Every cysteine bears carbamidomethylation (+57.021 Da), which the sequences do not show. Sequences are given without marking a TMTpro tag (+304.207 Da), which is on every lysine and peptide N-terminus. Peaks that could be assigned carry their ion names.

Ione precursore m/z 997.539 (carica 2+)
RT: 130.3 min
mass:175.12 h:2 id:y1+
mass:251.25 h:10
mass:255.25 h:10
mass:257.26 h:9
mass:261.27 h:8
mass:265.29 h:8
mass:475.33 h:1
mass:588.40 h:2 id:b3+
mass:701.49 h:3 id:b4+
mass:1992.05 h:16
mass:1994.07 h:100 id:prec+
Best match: GILIPLCESGTCTLR
Conf.: 60%
Other possibilities: anything else 40%

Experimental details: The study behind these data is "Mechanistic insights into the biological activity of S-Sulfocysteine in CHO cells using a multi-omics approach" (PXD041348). Taxonomy: Cricetulus griseus. Enzyme used for proteolysis: trypsin. MS instrument: timsTOF Pro.